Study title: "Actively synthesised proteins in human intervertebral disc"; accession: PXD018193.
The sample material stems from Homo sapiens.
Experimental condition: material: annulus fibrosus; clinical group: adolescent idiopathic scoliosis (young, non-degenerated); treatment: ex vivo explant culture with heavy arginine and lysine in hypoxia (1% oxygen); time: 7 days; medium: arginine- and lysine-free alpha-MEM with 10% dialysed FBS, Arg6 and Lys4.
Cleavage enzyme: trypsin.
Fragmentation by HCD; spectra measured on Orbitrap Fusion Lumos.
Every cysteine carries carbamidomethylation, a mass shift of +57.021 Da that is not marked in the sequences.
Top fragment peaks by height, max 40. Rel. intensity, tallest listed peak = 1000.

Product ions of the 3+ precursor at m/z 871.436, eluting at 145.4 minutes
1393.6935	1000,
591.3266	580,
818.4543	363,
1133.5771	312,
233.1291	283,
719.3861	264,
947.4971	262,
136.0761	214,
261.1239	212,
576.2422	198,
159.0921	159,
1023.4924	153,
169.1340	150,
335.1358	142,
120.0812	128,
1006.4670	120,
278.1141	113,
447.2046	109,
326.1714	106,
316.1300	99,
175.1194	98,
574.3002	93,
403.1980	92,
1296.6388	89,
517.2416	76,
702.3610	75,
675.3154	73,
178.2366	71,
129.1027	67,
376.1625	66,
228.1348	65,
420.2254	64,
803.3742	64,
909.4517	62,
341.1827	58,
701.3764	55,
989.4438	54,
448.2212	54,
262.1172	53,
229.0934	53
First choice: YNGISLFNNPVPYWEVQPATFR (confidence 99%)
Cleavages seen: 13 of 21; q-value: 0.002; Protein: Biglycan (BGN, P21810); Species: Homo sapiens; Measured neutral mass: 2611.286 Da; Residues the ladder does not order: Y1-N2, S5-N8, P10-V11, P18-F21
Assignments: 175.1194 is y1, 591.3266 is y5, 719.3861 is y6, 818.4543 is y7, 947.4971 is y8, 1133.5771 is y9, 1296.6388 is y10, 1393.6935 is y11, 278.1141 is b2, 335.1358 is b3, 448.2212 is b4, 909.4517 is b8, 1023.4924 is b9, 574.3002 is y5-NH3, 701.3764 is y6-H2O, 702.3610 is y6-NH3, 517.2416 is b5-H2O, 1006.4670 is b9-NH3, 420.2254 is a4, 228.1348 is int VQ, 229.0934 is int NN, 233.1291 is int PY-CO, 261.1239 is int PY, 262.1172 is int FN, 316.1300 is int WE, 376.1625 is int FNN, 447.2046 is int PYW, 675.3154 is int PYWEV, 803.3742 is int PYWEVQ, 120.0812 is immonium F, 136.0761 is immonium Y, 159.0921 is immonium W